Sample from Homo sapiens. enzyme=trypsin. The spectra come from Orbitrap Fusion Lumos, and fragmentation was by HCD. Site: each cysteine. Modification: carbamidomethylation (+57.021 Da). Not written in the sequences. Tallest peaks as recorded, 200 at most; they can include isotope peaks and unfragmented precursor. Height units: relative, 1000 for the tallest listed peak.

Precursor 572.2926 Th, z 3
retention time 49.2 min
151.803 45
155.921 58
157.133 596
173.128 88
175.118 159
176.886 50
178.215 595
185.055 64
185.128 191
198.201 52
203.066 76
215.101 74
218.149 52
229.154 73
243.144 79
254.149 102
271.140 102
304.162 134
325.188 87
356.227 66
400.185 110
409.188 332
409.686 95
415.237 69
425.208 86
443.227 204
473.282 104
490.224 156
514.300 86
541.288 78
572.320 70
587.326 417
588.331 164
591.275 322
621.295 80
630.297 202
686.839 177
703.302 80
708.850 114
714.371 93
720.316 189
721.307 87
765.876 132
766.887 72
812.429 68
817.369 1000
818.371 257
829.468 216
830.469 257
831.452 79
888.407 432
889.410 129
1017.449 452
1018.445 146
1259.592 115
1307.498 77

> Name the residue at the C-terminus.
Arginine, written R.

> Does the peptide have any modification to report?
Yep: a diglycine remnant of ubiquitin on K6.

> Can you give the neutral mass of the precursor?
1713.856 Da, calculated as (m/z − 1.00728) × 3.

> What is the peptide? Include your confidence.
1. ALSALK[+114.0429]EAPETGEER: firm

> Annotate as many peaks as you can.
175.118 y1 +R, 304.162 y2 +E, 490.224 y4 +GE, 591.275 y5 +T, 720.316 y6 +E, 817.369 y7 +P, 409.188 y7^2+, 888.407 y8 +A, 1017.449 y9 +E, 1259.592 y10 +K[+114.0429], 630.297 y10^2+, 686.839 y11^2+ +L, 765.876 y13^2+ +SA, 185.128 b2 +AL, 400.185 y7-18^2+, 621.295 y10-18^2+, 254.149 b3-18, 325.188 b4-18, 157.133 a2, 356.227 int. LK[+114.0429], 443.227 int. K[+114.0429]EA, 514.300 int. SALK[+114.0429], 409.686 y7^2+ 13C, 818.371 y7 13C, 889.410 y8 13C, 1018.445 y9 13C

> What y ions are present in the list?
y1, y2, y4, y5, y6, y7, y8, y9, y10, y11 and y13.

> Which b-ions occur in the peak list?
b2.

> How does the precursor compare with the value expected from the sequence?
The theoretical m/z is 572.2917, which gives an error of +1.5 ppm.

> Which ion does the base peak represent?
The m/z 817.369 peak is y7, meaning the last 7 residues (PETGEER), charge 1+.